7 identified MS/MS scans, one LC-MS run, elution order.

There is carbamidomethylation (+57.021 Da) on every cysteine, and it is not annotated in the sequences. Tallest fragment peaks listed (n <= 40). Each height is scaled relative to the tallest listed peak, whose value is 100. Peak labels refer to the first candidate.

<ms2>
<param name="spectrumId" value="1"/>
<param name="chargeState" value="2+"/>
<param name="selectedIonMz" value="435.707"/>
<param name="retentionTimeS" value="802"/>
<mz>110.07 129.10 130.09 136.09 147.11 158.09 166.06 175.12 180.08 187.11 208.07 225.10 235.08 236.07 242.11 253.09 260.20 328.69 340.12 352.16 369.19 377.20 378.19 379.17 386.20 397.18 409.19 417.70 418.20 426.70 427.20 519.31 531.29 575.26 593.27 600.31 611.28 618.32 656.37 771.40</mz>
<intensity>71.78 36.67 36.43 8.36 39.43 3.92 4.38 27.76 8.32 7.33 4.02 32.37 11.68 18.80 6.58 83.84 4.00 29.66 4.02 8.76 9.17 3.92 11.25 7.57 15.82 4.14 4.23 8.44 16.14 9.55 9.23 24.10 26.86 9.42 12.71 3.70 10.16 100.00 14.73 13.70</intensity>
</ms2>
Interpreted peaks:
ion	m/z
imm H	110.07
y1-NH3	158.09
y1	175.12
a2	225.10
b2-H2O	235.08
b2	253.09
b3	340.12
y6-H2O 2+	369.19
y6 2+	378.19
y3	418.20
prec-H2O 2+	426.70
prec-NH3 2+	427.20
y4	531.29
y5-H2O	600.31
y5	618.32
Peptide: DHSLNER, 0.99

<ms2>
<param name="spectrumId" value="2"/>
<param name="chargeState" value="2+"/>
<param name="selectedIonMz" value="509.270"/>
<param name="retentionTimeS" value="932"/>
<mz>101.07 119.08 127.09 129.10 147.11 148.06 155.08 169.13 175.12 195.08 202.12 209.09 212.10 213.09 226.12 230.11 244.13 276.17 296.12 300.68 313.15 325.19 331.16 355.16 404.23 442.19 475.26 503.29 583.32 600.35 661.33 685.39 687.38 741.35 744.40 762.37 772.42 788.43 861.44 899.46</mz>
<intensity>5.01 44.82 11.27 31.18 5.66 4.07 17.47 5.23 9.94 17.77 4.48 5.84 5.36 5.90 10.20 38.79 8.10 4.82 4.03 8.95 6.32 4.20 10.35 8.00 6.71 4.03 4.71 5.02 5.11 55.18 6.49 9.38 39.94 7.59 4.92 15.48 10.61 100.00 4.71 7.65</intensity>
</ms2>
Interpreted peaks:
ion	m/z
imm Q	101.07
y1	175.12
a2	202.12
b2-H2O	212.10
b2-NH3	213.09
b2	230.11
y2	276.17
y5 2+	300.68
b3-H2O	313.15
int. PVQ	325.19
b3	331.16
y3	404.23
y4	503.29
y5-NH3	583.32
y5	600.35
y6	687.38
y7	788.43
y8-NH3	899.46
Peptide: TQTSPVQTR, 0.99

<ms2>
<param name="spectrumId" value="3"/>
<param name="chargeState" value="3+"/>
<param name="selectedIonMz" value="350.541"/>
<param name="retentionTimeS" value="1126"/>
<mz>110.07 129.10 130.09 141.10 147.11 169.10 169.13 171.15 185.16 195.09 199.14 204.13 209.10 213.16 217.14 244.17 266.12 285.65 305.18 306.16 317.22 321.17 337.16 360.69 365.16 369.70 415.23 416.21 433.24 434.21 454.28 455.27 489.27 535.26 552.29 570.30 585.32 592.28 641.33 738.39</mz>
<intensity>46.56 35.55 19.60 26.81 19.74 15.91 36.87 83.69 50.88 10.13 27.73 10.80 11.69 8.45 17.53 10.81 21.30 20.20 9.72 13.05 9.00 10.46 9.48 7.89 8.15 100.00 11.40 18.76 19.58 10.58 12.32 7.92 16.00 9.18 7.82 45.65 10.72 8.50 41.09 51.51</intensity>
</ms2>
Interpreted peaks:
ion	m/z
imm H	110.07
y1-H2O	129.10
y1-NH3	130.09
int. PA-CO	141.10
y1	147.11
int. PA	169.10
a2	171.15
int. VI-CO	185.16
b2	199.14
y2	204.13
int. AH	209.10
int. VI	213.16
int. HQ	266.12
y5 2+	285.65
y3	305.18
int. PAH	306.16
y6 2+	321.17
int. AHQ	337.16
y7-H2O 2+	360.69
y7 2+	369.70
y4-H2O	415.23
y4-NH3	416.21
y4	433.24
int. PAHQ	434.21
int. PAHQT	535.26
y5-H2O	552.29
y5	570.30
int. PAHQTG	592.28
y6	641.33
y7	738.39
Peptide: VVIPAHQTGK, 0.99

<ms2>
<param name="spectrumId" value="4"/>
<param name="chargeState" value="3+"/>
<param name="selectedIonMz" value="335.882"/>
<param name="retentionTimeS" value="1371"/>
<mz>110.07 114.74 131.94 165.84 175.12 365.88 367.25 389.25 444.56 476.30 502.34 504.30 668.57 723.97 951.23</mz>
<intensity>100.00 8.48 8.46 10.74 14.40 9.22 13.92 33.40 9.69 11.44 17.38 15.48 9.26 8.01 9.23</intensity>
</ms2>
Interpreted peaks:
ion	m/z
imm H	110.07
y1	175.12
b3	367.25
y3	389.25
y4	502.34
b4	504.30
Peptide: RPLHILTR, 0.99

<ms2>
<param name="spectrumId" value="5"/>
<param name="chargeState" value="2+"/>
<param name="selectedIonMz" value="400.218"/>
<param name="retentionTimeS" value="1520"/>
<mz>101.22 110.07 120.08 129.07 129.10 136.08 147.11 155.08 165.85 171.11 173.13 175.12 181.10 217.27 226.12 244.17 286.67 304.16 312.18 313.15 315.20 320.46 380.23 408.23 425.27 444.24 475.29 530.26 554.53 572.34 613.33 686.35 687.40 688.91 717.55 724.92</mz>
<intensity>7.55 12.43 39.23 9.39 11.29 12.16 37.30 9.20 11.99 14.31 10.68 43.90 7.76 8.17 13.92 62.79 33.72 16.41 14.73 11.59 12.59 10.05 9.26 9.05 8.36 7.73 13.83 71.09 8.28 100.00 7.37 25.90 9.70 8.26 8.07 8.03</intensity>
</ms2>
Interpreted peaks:
ion	m/z
b2	171.11
y1	175.12
y2	304.16
y4	530.26
y6	686.35
Peptide: IGVPEER, 0.98

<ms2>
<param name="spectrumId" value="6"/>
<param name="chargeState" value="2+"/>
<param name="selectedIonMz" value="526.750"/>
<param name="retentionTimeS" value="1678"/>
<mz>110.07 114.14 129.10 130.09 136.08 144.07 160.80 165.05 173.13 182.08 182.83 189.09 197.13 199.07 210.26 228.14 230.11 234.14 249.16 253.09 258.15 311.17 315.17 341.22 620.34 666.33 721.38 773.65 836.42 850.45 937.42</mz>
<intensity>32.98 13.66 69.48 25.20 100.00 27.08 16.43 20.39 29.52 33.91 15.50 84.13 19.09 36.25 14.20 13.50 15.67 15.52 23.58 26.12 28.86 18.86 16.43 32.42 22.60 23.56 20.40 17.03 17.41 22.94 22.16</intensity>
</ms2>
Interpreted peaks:
ion	m/z
y1-H2O	129.10
y1-NH3	130.09
a2	189.09
b2-H2O	199.07
int. AAS	230.11
y2	234.14
y6	620.34
y7	721.38
y8	836.42
Peptide: DTDTMLAASK, 0.90

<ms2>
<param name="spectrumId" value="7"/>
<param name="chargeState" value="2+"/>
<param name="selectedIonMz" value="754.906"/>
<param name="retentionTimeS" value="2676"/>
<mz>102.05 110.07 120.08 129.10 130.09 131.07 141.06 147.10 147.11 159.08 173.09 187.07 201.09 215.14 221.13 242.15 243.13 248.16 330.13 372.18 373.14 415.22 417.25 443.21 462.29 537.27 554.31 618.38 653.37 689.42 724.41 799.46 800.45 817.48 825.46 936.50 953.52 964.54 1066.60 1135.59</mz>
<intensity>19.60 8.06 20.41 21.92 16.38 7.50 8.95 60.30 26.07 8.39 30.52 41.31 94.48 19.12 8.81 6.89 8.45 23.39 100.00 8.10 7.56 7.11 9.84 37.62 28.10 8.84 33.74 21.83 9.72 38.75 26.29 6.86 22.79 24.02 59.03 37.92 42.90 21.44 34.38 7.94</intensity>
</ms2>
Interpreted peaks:
ion	m/z
imm E	102.05
imm H	110.07
y1-H2O	129.10
y1-NH3	130.09
y1	147.11
a2	173.09
b2	201.09
int. EL-CO	215.14
int. LQ	242.15
int. EL	243.13
b3	330.13
int. EEL	372.18
a4	415.22
y4	417.25
b4	443.21
y5-NH3	537.27
y5	554.31
y6	653.37
y7	724.41
y8	825.46
y9-NH3	936.50
y9	953.52
y10	1066.60
Peptide: AEELLQTAVHQAAK, 0.99

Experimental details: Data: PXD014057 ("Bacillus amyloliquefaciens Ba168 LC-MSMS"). Source species: Bacillus amyloliquefaciens. Shotgun proteomic profiling of the secreted proteins of the biocontrol strain Bacillus amyloliquefaciens Ba168 to identify antimicrobial proteins active against apple blue mold (Penicillium expansum). A single culture supernatant protein sample was analysed; no comparative groups. Proteins were subjected to digestion with trypsin. Spectrometer: Q Exactive.